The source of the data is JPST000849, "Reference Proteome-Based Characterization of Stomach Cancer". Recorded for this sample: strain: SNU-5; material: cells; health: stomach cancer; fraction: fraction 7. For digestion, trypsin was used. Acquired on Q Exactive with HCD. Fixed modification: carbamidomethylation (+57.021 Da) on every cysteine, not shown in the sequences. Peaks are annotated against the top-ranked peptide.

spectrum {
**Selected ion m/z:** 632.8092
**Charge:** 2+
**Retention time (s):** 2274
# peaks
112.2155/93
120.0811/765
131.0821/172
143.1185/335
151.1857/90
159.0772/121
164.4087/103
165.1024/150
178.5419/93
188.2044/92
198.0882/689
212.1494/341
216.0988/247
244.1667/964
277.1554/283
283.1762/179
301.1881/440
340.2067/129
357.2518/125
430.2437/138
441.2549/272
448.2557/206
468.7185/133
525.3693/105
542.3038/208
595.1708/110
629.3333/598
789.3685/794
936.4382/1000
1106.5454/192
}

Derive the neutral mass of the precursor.
Take the m/z, subtract 1.00728, multiply what remains by 2, and you get 1263.604 Da.

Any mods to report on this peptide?
Yes. What should be reported: a heavy SILAC label on K12.

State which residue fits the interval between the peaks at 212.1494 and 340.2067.
Taking the difference yields 128.0573, in agreement with glutamine (Q), residue mass 128.0586.

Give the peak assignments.
| m/z | ion |
|---|---|
| 212.1494 | y_2 +GK[Label:13C(6)15N(2)] |
| 340.2067 | y_3 +Q |
| 441.2549 | y_4 +T |
| 542.3038 | y_5 +T |
| 629.3333 | y_6 +S |
| 789.3685 | y_7 +C |
| 936.4382 | y_8 +F |
| 468.7185 | y_8++ |
| 1106.5454 | y_10 +GL |
| 159.0772 | b_2 +GT |
| 216.0988 | b_3 +G |
| 198.0882 | b_3-H2O |
| 131.0821 | a_2 |
| 120.0811 | F immonium |

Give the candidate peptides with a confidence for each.
1) GTGLFCSTTQGK[Label:13C(6)15N(2)] 99%

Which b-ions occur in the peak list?
b2 and b3.

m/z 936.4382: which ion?
m/z 936.4382 = y_8; the last 8 residues (FCSTTQGK), charge 1+.